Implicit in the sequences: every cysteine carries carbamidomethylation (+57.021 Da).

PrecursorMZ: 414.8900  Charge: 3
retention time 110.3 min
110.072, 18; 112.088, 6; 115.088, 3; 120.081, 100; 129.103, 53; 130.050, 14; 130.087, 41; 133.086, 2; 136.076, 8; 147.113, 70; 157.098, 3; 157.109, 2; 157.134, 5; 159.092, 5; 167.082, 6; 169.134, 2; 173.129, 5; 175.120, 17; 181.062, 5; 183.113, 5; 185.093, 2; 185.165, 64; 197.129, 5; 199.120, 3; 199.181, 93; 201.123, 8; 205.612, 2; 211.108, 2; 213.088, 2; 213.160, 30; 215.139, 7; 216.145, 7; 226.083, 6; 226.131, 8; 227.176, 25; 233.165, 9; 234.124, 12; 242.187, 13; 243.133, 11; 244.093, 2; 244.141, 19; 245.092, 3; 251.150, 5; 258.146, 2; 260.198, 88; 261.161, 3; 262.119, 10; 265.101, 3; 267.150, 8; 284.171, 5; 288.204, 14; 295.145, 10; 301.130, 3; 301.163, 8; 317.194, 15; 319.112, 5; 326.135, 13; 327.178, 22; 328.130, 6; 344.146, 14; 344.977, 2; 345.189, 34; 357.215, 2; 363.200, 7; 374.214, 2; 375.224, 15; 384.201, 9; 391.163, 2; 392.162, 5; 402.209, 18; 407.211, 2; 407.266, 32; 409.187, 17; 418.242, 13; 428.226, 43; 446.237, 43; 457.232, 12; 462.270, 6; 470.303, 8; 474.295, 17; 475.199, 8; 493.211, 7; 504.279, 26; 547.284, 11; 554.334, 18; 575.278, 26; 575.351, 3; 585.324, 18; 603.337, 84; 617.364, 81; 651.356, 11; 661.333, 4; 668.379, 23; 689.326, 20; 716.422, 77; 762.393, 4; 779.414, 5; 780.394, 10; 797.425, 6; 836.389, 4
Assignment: RSTTENFFLK
Match confidence: 99%
Modified residues: none | Error: +6.2 ppm | Share of listed intensity explained: 45% | Bonds covered: 8 of 9 | From protein: Rab GTPase-activating protein 1 (RABGAP1, Q9Y3P9) | Position in protein: 446-455 | Species: Homo sapiens | Observed mass: 1241.648 Da
Assignments:
imm F	120.081
y2	260.198
y1	147.113
y1-H2O	129.103
b4	446.237
b4-H2O	428.226
y1-NH3	130.087
b3	345.189
y3	407.266
b5	575.278
y5	668.379
b3-H2O	327.178
b6	689.326
b2	244.141
y4	554.334
internal NFF	409.187
a3	317.194
a4	418.242
y2-H2O	242.187
y5-NH3	651.356
a5	547.284
y6-NH3	780.394
b2-H2O	226.131
a2	216.145
y6	797.425
imm R-NH3	112.088
y6-H2O	779.414
b7	836.389
internal ENF	391.163

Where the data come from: Sample source (organism): Homo sapiens. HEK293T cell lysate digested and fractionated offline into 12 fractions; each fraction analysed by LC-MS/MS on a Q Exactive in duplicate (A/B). Conditions of this sample: strain: HEK293T; material: cells; method: Q Exactive, data-dependent MS/MS. The protein sample was treated with trypsin for digestion. Fragmentation method: HCD.